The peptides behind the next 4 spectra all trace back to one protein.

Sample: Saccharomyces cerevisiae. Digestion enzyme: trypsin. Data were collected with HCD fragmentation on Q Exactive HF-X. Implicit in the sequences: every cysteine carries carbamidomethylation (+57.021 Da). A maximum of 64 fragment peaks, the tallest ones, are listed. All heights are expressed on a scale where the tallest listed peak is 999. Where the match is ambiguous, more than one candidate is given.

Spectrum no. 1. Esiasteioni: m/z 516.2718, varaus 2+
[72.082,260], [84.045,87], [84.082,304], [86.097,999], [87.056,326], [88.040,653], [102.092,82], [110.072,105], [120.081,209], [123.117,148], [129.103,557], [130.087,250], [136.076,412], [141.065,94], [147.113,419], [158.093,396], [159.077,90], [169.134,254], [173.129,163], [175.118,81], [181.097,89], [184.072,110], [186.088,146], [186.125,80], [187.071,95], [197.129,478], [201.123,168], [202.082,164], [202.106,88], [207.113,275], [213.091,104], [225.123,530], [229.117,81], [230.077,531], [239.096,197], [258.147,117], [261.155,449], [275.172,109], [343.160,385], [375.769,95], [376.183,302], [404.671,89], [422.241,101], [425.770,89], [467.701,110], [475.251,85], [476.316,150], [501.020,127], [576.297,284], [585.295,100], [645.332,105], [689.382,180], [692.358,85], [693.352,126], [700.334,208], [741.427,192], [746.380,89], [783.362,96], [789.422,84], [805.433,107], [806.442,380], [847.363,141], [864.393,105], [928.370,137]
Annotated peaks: 72.082 (imm V), 84.082 (imm K-NH3), 86.097 (imm L/I), 87.056 (a1), 88.040 (imm D), 129.103 (y1-H2O), 130.087 (y1-NH3), 147.113 (y1), 202.082 (a2), 230.077 (b2), 261.155 (y2), 343.160 (b3), 376.183 (y3), 475.251 (y4), 576.297 (y5), 689.382 (y6)
Top hit: NDLITVDNK (99%)

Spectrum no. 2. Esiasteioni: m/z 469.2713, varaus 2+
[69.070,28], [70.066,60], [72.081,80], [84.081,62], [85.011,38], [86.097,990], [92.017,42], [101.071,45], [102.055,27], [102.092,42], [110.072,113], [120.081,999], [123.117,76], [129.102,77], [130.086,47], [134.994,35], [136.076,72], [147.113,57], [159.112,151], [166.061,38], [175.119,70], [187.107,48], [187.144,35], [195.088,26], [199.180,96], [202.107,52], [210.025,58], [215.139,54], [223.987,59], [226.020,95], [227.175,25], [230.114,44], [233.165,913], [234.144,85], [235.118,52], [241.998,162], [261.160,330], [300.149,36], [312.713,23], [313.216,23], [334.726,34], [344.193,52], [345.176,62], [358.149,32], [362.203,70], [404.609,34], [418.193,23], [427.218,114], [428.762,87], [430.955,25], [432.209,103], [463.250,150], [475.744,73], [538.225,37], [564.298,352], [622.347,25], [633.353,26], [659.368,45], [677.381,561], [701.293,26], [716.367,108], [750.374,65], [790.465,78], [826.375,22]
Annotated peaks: 84.081 (imm K-NH3), 86.097 (imm L/I), 101.071 (imm Q), 120.081 (imm F), 129.102 (y1-H2O), 130.086 (y1-NH3), 147.113 (y1), 187.144 (IT-CO internal), 199.180 (LI-CO internal), 215.139 (IT internal), 227.175 (LI internal), 230.114 (TQ internal), 233.165 (a2), 234.144 (y2), 261.160 (b2), 344.193 (y3-H2O), 345.176 (y3-NH3), 362.203 (y3), 418.193 (TTQS internal), 463.250 (y4), 564.298 (y5), 659.368 (y6-H2O), 677.381 (y6), 790.465 (y7)
Top hit: FLITTQSK (99%)

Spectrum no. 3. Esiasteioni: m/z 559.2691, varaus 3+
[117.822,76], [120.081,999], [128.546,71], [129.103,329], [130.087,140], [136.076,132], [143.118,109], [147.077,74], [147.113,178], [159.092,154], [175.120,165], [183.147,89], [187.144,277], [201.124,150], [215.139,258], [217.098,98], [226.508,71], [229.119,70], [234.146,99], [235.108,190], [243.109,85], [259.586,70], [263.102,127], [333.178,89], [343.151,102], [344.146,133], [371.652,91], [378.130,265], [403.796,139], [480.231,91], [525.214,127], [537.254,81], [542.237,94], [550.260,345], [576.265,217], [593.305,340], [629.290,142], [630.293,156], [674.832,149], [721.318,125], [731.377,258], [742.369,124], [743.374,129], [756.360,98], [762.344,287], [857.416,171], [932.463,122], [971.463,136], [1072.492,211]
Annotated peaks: 120.081 (imm F), 129.103 (y1-H2O), 130.087 (y1-NH3), 147.113 (y1), 235.108 (a2), 263.102 (b2), 344.146 (DDL internal), 378.130 (b3), 593.305 (y10 2+), 756.360 (y6), 857.416 (y7), 971.463 (y8), 1072.492 (y9)
Top hit: FDDLITNTQQHSEK (99%)

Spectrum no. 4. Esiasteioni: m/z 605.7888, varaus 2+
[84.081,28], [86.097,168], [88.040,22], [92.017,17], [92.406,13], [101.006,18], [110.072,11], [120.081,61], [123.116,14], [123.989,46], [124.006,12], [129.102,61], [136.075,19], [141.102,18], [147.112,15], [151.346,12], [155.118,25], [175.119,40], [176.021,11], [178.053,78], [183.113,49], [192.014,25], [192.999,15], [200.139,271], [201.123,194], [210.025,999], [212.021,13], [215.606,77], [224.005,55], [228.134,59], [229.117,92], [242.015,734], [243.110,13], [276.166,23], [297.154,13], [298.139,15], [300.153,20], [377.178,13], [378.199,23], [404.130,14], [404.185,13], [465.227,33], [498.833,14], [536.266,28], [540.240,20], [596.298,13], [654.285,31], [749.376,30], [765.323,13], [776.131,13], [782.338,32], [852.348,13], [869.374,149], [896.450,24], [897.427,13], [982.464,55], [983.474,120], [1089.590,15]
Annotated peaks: 86.097 (imm L/I), 88.040 (a1), 136.075 (imm Y), 175.119 (y1), 201.123 (a2), 229.117 (b2), 377.178 (y3), 540.240 (y4), 654.285 (y5), 765.323 (y6-NH3), 782.338 (y6), 852.348 (y7-NH3), 869.374 (y7), 982.464 (y8)
Top hit: DIISQNYSDR (99%)

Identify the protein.
Sporulation-specific protein 22 (SPO22, P40511).

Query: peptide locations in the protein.
NDLITVDNK (37-45), FDDLITNTQQHSEK (147-160), FLITTQSK (407-414), DIISQNYSDR (478-487).

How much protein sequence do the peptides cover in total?
Of the 975 residues in the protein, the peptides cover 41, or 4%.